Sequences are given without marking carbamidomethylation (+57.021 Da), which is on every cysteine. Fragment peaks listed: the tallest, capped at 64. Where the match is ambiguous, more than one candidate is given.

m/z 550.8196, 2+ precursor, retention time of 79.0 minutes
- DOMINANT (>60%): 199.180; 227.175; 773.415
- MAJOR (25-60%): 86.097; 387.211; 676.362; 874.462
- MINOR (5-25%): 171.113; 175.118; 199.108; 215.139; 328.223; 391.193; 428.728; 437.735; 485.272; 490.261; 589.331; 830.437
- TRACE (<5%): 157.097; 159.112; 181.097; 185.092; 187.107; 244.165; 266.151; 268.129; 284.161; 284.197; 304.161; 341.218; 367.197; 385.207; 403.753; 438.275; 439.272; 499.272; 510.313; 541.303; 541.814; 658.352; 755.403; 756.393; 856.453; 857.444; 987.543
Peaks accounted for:
  773.42 y7
  199.18 a2
  227.18 b2
  874.46 y8
  86.10 Imm-L/I
  387.21 y7 2+
  676.36 y6
  490.26 y4
  437.74 y8 2+
  328.22 b3
  589.33 y5
  428.73 y8-H2O 2+
  391.19 y3
  175.12 y1
  199.11 internal-TP
  215.14 internal-IT
  485.27 y9-H2O 2+
  171.11 internal-TP-CO
  185.09 internal-PS
  541.81 prec-H2O 2+
  987.54 y9
  284.16 internal-PSV
  756.39 y7-NH3
  856.45 y8-H2O
  266.15 internal-PSV-H2O
  181.10 internal-TP-H2O
  658.35 y6-H2O
  157.10 internal-PS-CO
  187.11 internal-SV
  159.11 internal-SV-CO
  304.16 y2
  385.21 internal-TPSV
  755.40 y7-H2O
Top candidate: LITPSVVSER
Confidence in the match: almost certain
PTMs: none; Chemical formula: C48H85N13O16; Calculated monoisotopic mass: 1099.6237 Da; Intensity explained: 94%; Backbone bonds with an ion: 9 of 9; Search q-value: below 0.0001; Measured neutral mass: 1099.625 Da; Residues whose order the peaks leave open: none

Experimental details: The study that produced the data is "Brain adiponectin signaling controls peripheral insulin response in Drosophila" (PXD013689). Sampled organism(s): Drosophila melanogaster. Sample details: material: whole larvae lysate; extract: anti-Myc immunoprecipitation. Proteolytic enzyme: trypsin. Spectrometer: Q Exactive.